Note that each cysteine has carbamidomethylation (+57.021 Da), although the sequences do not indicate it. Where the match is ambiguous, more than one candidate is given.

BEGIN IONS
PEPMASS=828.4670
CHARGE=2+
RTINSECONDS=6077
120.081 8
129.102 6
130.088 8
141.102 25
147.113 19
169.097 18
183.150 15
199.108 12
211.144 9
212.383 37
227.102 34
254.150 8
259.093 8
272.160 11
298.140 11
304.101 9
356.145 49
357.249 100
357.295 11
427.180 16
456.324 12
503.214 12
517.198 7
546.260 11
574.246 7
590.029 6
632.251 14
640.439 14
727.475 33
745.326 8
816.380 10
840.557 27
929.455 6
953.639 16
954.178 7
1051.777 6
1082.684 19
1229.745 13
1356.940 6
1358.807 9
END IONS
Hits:
1. APEEFELLSK(prop)VPLK (90%)
Modifications: propionylation on K10
Monoisotopic mass: 1654.9182 Da
Bonds covered: 11 of 13
Explained peaks: 120.081: F immonium | 129.102: y1-H2O | 130.088: y1-NH3 | 141.102: a2 | 147.113: y1 | 169.097: b2 | 183.150: int PL-CO | 199.108: int PE-CO | 211.144: int PL | 227.102: int PE | 254.150: int SK(prop)-H2O | 259.093: int EE | 272.160: int SK(prop) | 298.140: b3 | 356.145: int PEE | 357.249: y3 | 427.180: b4 | 456.324: y4 | 503.214: int PEEF | 546.260: a5 | 574.246: b5 | 640.439: y5 | 727.475: y6 | 816.380: b7 | 840.557: y7 | 929.455: b8 | 953.639: y8 | 1082.684: y9 | 1229.745: y10 | 1358.807: y11

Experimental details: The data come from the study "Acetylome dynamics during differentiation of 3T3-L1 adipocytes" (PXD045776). Sample species: Mus musculus. Sample conditions: strain: 3T3-L1; material: differentiating adipocyte cells; extract: acetyl-lysine peptide immunoaffinity enrichment. Protein cleavage by trypsin. Which instrument? Q Exactive HF.